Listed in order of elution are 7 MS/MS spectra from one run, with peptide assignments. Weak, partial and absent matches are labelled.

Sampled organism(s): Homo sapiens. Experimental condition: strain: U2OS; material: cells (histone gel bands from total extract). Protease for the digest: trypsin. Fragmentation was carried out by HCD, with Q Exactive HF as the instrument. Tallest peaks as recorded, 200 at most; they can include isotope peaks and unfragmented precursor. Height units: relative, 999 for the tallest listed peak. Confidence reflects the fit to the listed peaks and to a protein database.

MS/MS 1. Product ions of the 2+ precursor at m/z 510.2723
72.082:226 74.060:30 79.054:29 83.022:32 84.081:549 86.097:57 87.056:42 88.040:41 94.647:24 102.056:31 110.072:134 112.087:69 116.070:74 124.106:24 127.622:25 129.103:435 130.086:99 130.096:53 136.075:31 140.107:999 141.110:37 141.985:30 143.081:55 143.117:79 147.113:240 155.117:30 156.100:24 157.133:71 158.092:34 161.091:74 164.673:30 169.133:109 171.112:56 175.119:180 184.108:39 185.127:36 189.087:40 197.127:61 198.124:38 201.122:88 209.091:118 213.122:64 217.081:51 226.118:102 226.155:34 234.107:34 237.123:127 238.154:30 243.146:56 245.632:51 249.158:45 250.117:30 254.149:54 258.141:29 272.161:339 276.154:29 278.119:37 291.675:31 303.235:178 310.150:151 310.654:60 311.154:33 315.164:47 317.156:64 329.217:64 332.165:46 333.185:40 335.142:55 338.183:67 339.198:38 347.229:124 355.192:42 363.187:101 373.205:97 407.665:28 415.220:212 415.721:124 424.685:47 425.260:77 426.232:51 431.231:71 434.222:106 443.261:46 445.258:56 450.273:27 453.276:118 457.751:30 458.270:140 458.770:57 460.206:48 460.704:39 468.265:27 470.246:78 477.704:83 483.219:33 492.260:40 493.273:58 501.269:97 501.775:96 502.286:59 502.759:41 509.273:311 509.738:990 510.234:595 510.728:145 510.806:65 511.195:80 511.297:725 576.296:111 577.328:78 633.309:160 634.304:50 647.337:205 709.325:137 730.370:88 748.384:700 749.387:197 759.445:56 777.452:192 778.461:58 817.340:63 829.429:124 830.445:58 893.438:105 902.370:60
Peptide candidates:
#1 SK(prop)TAAAASEK (90%)
Fragment matches: y1 +K (147.113); y2 +E (276.154); y3 +S (363.187); y4 +A (434.222); y6 +AA (576.296); y7 +A (647.337); y8 +T (748.384); b2 +SK(prop) (272.161); b3 +T (373.205); b5++ +AA (258.141); y1-H2O (129.103); y1-NH3 (130.086); y7-H2O++ (315.164); y8-H2O (730.370); y9-H2O++ (457.751); b2-H2O (254.149); b3-H2O (355.192); b4-H2O (426.232); prec-H2O++ (501.269); imm. T (74.060); imm. K-NH3 (84.081); imm. E (102.056); prec-H2O++ 13C (501.775); y8 13C (749.387)

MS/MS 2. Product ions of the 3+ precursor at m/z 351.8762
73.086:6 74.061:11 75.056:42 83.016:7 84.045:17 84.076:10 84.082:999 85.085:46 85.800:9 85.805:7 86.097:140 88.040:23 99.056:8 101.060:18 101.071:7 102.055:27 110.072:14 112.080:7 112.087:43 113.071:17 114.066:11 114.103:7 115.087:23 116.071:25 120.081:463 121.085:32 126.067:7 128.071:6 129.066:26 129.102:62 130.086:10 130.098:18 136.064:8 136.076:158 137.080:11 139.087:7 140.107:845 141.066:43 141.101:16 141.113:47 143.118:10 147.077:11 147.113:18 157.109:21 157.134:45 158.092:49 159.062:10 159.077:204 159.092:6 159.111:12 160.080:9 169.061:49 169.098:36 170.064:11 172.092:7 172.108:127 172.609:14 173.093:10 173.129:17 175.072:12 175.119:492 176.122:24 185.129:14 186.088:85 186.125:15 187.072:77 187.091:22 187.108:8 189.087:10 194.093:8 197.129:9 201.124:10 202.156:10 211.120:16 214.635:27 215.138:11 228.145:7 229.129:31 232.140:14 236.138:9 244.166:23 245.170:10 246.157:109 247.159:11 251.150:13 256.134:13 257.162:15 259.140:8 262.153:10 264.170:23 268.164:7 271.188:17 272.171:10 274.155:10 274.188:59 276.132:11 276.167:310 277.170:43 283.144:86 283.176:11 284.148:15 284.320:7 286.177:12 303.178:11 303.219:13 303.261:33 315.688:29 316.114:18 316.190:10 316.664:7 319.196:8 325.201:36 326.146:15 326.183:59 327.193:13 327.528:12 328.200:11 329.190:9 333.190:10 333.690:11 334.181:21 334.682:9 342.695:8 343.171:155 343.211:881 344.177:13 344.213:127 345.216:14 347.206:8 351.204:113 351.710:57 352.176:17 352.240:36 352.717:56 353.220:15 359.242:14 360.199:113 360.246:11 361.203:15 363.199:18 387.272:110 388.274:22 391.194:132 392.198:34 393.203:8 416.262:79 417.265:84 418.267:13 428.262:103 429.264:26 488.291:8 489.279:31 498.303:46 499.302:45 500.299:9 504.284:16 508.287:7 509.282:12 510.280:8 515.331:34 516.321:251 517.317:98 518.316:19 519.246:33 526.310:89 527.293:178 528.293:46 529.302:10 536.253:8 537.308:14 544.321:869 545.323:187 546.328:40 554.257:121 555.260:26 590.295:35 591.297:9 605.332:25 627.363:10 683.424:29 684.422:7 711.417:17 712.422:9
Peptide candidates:
#1 RADK(prop)K(prop)PAR (90%)
Fragment matches: y1 +R (175.119); y2 +A (246.157); y3 +P (343.211); y3++ (172.108); y4++ +K(prop) (264.170); y6+++ +DK(prop) (276.167); b2 +RA (228.145); b3 +D (343.171); b3++ (172.092); b4 +K(prop) (527.293); b5 +K(prop) (711.417); y1-H2O (157.109); y1-NH3 (158.092); y2-NH3 (229.129); y3-H2O (325.201); y3-NH3 (326.183); b2-NH3 (211.120); b3-NH3 (326.146); b4-H2O (509.282); b5-H2O++ (347.206); a4 (499.302); a5 (683.424); int(K(prop)PA) (353.220); imm. D (88.040); imm. R-NH3 (112.087); y3++ 13C (172.609); y1 13C (176.122); y2 13C (247.159); b3 13C (344.177); y3 13C (344.213); y3 13C2 (345.216); b4 13C (528.293); a5 13C (684.422); b5 13C (712.422)

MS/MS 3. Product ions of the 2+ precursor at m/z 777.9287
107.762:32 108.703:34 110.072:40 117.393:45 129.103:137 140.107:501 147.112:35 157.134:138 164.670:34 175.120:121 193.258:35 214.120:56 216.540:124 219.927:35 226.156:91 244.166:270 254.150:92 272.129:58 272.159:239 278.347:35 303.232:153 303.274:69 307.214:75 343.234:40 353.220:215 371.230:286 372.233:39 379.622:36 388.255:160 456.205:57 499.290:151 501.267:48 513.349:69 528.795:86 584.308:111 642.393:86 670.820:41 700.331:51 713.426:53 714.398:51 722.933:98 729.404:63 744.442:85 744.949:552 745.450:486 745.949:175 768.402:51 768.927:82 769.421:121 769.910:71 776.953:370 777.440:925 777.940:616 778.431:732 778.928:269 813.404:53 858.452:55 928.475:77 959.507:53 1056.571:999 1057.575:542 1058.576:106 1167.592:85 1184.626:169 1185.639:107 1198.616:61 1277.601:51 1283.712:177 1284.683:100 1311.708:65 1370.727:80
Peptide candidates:
#1 K(prop)SVQPTSEERIPK (85%)
Fragment matches: y1 +K (147.112); y2 +P (244.166); y4 +RI (513.349); y5 +E (642.393); y7 +SE (858.452); y8 +T (959.507); y9 +P (1056.571); y9++ (528.795); y10 +Q (1184.626); y11 +V (1283.712); y12 +S (1370.727); b2 +K(prop)S (272.159); b3 +V (371.230); b4 +Q (499.290); b10 (1198.616); b11 +I (1311.708); y1-H2O (129.103); y2-H2O (226.156); y10-NH3 (1167.592); y10-NH3++ (584.308); b2-H2O (254.150); b3-H2O (353.220); a1 (157.134); a3 (343.234); prec-H2O++ (768.927); prec-NH3++ (769.421); int(PTSEER) (700.331); b3 13C (372.233); y9 13C (1057.575); y9 13C2 (1058.576); y10 13C (1185.639)

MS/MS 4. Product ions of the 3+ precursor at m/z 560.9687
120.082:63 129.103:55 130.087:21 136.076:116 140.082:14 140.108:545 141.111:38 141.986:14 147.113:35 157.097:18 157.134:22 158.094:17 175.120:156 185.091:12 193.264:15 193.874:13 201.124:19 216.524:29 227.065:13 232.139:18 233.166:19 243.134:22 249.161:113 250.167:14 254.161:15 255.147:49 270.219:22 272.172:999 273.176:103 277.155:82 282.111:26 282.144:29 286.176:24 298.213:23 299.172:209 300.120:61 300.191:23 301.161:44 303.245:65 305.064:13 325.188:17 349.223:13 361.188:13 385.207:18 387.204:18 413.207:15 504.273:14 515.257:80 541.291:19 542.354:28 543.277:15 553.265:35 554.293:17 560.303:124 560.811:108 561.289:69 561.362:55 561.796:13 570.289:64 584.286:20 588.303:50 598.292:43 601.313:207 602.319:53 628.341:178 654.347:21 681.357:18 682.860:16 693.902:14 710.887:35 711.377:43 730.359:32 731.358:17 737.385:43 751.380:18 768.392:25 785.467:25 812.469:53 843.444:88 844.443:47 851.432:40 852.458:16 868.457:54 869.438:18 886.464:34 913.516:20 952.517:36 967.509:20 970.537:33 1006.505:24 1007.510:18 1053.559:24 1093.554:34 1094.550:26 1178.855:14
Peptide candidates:
#1 NK(prop)PSDLGTK(prop)LQDPR (80%)
Fragment matches: y1 +R (175.120); y2 +P (272.172); y3 +D (387.204); y4 +Q (515.257); y5 +L (628.341); y6 +K(prop) (812.469); y7 +T (913.516); y8 +G (970.537); b2 +NK(prop) (299.172); b5 +PSD (598.292); b6 +L (711.377); b7 +G (768.392); b8 +T (869.438); b9 +K(prop) (1053.559); y1-NH3 (158.094); y2-H2O (254.161); y2-NH3 (255.147); y8-H2O (952.517); y12-H2O++ (682.860); b2-NH3 (282.144); b8-H2O (851.432); a5 (570.289); int(PS-CO) (157.097); int(PS) (185.091); int(K(prop)L-CO) (270.219); int(PSD-H2O) (282.111); int(TK(prop)) (286.176); int(K(prop)L) (298.213); int(PSD) (300.120); int(PSDL) (413.207); y2 13C (273.176)

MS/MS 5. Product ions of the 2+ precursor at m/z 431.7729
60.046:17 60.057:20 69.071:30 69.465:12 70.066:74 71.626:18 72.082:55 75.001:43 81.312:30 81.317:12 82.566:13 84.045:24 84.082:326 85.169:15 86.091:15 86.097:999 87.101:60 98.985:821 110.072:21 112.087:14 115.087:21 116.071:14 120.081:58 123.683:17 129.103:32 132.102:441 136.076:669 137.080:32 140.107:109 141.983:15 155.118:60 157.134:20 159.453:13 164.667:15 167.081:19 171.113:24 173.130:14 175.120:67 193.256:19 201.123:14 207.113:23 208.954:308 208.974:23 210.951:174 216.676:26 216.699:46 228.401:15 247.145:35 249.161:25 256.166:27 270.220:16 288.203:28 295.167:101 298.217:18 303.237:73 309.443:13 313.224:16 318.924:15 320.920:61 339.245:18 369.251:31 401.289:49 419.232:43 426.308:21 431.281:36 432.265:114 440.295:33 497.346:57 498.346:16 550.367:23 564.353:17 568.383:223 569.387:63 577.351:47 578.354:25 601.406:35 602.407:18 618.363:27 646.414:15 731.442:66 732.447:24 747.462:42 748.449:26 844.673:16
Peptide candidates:
#1 KK(prop)LAAYI (70%)
#2 K(prop)KLAAYI (20%)
Localization is not certain.
Fragment matches (top candidate): y1 +I (132.102); y2 +Y (295.167); b2 +KK(prop) (313.224); b3 +L (426.308); b4 +A (497.346); b5 +A (568.383); b6 +Y (731.442); y4-H2O (419.232); b5-H2O (550.367); int(LAA) (256.166); int(K(prop)LA) (369.251); imm. K-NH3 (84.082); imm. L/I (86.097); imm. Y (136.076); imm. L/I 13C (87.101); imm. Y 13C (137.080); b4 13C (498.346); b5 13C (569.387); b6 13C (732.447)

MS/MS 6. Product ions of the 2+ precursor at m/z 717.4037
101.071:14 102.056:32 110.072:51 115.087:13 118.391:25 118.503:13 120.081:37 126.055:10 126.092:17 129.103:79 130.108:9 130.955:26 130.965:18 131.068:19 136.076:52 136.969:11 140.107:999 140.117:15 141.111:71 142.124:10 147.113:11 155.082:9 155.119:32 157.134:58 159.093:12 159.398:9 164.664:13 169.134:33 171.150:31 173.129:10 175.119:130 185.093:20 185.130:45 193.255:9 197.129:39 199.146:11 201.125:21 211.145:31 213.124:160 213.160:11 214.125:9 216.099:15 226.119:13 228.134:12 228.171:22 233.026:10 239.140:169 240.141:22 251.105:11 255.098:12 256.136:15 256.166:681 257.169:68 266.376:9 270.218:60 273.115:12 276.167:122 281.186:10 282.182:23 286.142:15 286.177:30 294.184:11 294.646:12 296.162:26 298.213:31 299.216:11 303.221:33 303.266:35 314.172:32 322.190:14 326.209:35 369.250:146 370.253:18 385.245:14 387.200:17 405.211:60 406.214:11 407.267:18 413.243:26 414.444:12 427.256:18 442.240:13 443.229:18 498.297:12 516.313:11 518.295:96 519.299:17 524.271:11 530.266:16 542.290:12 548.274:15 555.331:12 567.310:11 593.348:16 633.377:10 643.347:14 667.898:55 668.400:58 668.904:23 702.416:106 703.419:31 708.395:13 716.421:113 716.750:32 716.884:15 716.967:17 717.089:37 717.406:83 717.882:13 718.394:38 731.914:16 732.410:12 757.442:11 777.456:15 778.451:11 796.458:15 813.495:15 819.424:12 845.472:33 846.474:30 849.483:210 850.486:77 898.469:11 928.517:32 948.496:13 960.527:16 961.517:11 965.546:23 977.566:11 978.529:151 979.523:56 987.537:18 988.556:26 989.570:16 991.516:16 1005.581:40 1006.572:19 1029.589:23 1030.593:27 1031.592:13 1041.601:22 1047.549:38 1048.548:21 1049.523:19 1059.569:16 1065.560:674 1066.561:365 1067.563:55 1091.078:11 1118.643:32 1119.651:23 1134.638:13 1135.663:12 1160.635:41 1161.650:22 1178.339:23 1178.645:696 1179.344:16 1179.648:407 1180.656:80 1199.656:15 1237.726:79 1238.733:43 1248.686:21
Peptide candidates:
#1 AK(prop)LSEFK(prop)LETR (90%)
Fragment matches: y1 +R (175.119); y2 +T (276.167); y3 +E (405.211); y4 +L (518.295); y5 +K(prop) (702.416); y6 +F (849.483); y7 +E (978.529); y8 +S (1065.560); y9 +L (1178.645); b2 +AK(prop) (256.166); b3 +L (369.250); y3-H2O (387.200); y8-H2O (1047.549); y9-H2O (1160.635); b2-NH3 (239.140); b5-H2O (567.310); a2 (228.171); prec-H2O++ (708.395); prec++ (717.406); int(LS-CO) (173.129); int(LS) (201.125); int(K(prop)L-CO) (270.218); int(K(prop)L) (298.213); int(K(prop)LS) (385.245); int(K(prop)LE) (427.256); int(SEFK(prop)) (548.274); imm. E (102.056); imm. F (120.081); b2-NH3 13C (240.141); b2 13C (257.169); int(K(prop)L) 13C (299.216); b3 13C (370.253); y3 13C (406.214); y4 13C (519.299); y5 13C (703.419); y6 13C (850.486); y8-H2O 13C (1048.548); y8 13C (1066.561); y8 13C2 (1067.563); y9 13C (1179.648); y9 13C2 (1180.656)

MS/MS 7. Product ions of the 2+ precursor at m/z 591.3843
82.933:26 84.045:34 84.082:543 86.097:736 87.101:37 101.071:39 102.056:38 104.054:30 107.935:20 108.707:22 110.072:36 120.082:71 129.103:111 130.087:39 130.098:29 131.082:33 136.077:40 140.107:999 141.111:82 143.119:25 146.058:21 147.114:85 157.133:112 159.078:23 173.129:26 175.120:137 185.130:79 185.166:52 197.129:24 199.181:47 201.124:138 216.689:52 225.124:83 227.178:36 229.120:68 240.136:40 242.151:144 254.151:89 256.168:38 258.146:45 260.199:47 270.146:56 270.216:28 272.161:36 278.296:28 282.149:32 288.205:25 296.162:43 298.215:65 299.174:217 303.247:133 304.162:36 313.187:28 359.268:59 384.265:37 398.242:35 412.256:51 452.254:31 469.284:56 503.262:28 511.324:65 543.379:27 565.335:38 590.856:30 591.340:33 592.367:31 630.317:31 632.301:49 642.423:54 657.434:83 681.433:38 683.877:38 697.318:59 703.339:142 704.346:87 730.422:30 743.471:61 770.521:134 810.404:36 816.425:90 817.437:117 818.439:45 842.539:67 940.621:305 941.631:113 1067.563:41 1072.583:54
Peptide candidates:
#1 GK(prop)GLLNAIVIK (90%)
Fragment matches: y1 +K (147.114); y2 +I (260.199); y3 +V (359.268); y5 +AI (543.379); y6 +N (657.434); y7 +L (770.521); y9 +GL (940.621); b2 +GK(prop) (242.151); b3 +G (299.174); b4 +L (412.256); y1-H2O (129.103); y1-NH3 (130.087); b2-NH3 (225.124); b3-NH3 (282.149); a4 (384.265); int(GLLN) (398.242); imm. K-NH3 (84.082); imm. L/I (86.097); imm. L/I 13C (87.101); y9 13C (941.631)